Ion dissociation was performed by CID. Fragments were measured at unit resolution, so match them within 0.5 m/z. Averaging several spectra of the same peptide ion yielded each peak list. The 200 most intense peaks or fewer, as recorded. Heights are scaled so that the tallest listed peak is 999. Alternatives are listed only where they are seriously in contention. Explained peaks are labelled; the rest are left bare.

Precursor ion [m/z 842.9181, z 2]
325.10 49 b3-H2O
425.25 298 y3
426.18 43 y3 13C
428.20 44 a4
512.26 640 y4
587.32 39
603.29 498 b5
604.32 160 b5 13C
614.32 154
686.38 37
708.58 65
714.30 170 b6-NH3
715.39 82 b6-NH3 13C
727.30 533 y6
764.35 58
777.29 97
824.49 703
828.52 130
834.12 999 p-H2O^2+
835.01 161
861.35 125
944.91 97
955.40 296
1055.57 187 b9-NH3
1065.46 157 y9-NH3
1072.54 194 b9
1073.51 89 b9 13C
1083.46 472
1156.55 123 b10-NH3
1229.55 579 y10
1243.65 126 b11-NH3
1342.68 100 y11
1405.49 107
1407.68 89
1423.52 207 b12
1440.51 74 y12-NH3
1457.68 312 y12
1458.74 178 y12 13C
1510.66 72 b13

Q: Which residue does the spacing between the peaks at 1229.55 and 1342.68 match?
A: The difference is 113.13, which corresponds to leucine or isoleucine (L/I), residue mass 113.08.

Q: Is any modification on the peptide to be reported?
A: The answer is no.

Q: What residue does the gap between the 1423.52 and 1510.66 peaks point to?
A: The distance between the peaks is 87.14, which fits the residue mass of serine (S), 87.03.

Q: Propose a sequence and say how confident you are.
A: NIDLFQINNTSYSR
Match confidence: near certain

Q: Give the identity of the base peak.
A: The identity of the m/z 834.12 peak is p-H2O^2+: the whole peptide after loss of water.

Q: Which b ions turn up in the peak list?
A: b5, b9, b12 and b13.

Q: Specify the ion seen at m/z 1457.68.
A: For m/z 1457.68, the assignment is y12: the last 12 residues (DLFQINNTSYSR), charge 1+.

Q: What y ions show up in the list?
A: y3, y4, y6, y10, y11 and y12.